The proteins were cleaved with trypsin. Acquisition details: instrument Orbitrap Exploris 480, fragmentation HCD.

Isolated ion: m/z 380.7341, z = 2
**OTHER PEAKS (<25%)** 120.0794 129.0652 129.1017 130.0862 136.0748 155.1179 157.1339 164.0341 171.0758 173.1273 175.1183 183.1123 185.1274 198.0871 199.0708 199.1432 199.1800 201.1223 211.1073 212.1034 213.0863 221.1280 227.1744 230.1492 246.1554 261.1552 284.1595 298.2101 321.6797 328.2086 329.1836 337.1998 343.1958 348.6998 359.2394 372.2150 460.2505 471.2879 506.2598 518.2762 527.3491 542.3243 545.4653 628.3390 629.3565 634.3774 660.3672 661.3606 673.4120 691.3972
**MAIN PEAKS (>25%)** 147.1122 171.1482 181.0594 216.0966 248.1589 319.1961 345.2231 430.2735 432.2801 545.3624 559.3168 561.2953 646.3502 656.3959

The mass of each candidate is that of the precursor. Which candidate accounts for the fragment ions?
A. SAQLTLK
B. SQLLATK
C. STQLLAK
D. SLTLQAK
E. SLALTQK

Which one? B, SQLLATK. In terms of matched b and y ions, the counts are 2 for A, 7 for B, 2 for C, 4 for D and 3 for E.

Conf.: very likely
Peak assignments: 129.1017: y1-H2O, 130.0862: y1-NH3, 147.1122: y1, 198.0871: b2-H2O, 199.0708: b2-NH3, 216.0966: b2, 230.1492: y2-H2O, 248.1589: y2, 298.2101: internal LLA, 319.1961: y3, 328.2086: y6-H2O++, 329.1836: b3, 372.2150: precursor-NH3++, 432.2801: y4, 527.3491: y5-H2O, 545.3624: y5, 656.3959: y6-NH3